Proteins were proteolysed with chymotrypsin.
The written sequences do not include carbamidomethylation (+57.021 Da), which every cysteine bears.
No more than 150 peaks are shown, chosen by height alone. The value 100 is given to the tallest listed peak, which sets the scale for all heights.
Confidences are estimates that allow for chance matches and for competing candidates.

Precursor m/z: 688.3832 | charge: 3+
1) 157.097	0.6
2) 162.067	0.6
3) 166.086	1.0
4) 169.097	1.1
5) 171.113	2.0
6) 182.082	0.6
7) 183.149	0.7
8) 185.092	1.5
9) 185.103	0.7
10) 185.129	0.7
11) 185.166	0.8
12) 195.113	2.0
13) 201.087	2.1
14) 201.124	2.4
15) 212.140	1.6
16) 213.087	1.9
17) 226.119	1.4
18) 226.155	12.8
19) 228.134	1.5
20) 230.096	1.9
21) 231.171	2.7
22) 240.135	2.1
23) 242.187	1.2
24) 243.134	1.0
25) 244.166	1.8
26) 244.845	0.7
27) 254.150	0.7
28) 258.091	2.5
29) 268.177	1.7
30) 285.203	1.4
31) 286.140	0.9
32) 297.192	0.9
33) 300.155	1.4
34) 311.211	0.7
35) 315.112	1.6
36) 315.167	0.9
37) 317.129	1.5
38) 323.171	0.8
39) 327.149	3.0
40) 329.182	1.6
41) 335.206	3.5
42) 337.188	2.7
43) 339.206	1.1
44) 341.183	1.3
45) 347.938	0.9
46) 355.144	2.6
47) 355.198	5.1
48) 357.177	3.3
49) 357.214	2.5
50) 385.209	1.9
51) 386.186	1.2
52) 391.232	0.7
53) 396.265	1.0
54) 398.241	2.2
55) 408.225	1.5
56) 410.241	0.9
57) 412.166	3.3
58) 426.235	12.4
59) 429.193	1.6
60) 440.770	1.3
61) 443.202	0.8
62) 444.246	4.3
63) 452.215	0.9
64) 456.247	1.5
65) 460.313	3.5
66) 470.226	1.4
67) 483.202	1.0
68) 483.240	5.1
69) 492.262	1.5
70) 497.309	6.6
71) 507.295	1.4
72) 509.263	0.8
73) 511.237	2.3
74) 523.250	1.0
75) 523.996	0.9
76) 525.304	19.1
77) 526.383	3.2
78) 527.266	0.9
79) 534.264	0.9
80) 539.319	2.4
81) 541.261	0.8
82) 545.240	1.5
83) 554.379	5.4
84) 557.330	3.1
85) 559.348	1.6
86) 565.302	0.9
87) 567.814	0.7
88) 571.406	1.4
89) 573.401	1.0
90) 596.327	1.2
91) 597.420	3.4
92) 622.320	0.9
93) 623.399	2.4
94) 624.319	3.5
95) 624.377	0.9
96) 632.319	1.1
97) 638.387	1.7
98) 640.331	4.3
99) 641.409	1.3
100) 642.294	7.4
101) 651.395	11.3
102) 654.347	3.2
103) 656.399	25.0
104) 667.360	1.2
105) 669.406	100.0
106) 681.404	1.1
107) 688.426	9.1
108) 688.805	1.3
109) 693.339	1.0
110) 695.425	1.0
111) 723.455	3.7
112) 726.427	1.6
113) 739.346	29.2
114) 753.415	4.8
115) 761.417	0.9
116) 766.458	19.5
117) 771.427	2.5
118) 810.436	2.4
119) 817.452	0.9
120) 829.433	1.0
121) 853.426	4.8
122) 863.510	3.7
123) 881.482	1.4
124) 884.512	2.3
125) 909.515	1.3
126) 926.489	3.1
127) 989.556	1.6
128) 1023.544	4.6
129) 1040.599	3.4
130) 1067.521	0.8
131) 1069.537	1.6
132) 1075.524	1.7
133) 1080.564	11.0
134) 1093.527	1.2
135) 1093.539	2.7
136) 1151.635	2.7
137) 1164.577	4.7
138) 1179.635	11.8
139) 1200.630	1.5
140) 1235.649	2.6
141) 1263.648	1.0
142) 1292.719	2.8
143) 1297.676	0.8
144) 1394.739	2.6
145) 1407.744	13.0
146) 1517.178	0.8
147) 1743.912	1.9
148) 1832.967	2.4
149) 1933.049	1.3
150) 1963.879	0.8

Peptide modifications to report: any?
No reportable modification.

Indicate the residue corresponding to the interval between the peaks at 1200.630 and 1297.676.
Observed 97.046, residue mass 97.053, matched to proline (P).

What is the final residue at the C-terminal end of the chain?
It is leucine or isoleucine (L/I).

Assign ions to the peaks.
y2 at 231.171, y5 at 559.348, y6 at 656.399, y7 at 771.427, y8 at 884.512, y10 at 1040.599, y11 at 1200.630, y12 at 1297.676, y13 at 1394.739, b2 at 285.203, b5 at 554.379, b6 at 669.406, b6++ at 335.206, b7 at 766.458, b8 at 863.510, b9 at 1023.544, b10 at 1080.564, b11 at 1179.635, b12 at 1292.719, b13 at 1407.744, b17 at 1832.967, y6-H2O at 638.387, y7-H2O at 753.415, b2-NH3 at 268.177, b6-H2O at 651.395, b16-H2O at 1743.912, a5 at 526.383, a6 at 641.409, a11 at 1151.635, int(GV) at 157.097, int(LG) at 171.113, int(DP-CO) at 185.092, int(PP) at 195.113, int(EA) at 201.087, int(DP) at 213.087, int(PK) at 226.155, int(PC-CO) at 230.096, int(PC) at 258.091, int(EAV) at 300.155, int(PCG) at 315.112, int(CGV) at 317.129, int(KEA) at 329.182, int(PKE-H2O) at 337.188, int(DPK) at 341.183, int(PPC) at 355.144, int(PKE) at 355.198, int(LGVD) at 385.209, int(PPCG) at 412.166, int(PKEA) at 426.235, int(DPKE) at 470.226, int(PPCGV) at 511.237, int(PKEAV) at 525.304, int(PCGVL) at 527.266, int(PPCGVL) at 624.319, int(PCGVLD) at 642.294

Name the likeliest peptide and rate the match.
#1 KRLGVDPPCGVLDPKEAVL (99%)

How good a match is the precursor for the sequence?
+1.6 ppm, based on a calculated m/z of 688.3821.

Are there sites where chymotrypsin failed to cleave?
Count: 2. Location: after L3 and L12.